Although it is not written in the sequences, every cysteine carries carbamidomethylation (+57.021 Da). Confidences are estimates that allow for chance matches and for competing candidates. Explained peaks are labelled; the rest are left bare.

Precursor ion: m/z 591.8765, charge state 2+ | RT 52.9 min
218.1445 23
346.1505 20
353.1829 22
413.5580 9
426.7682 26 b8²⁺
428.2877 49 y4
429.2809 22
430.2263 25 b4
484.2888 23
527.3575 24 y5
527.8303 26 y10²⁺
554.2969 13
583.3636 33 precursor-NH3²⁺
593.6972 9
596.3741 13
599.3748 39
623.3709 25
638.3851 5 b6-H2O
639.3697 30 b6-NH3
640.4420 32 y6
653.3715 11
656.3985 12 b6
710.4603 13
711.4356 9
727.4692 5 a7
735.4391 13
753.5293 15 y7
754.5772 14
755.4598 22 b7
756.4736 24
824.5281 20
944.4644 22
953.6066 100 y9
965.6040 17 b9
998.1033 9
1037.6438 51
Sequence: KTAELLVPLAK
Match probability: 0.99
Molecular formula: C55H99N13O15
Monoisotopic mass: 1181.7384 Da
Mass error: +0.1 ppm
Cleavages seen: 8 of 10
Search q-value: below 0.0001
Stretches of unproven order: A3-E4, A10-K11

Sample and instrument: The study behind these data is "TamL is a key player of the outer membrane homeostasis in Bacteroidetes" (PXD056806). organism=Flavobacterium johnsoniae. Conditions of this sample: medium: CYE medium. The peptides come from proteins digested with trypsin. Data acquired on timsTOF Pro.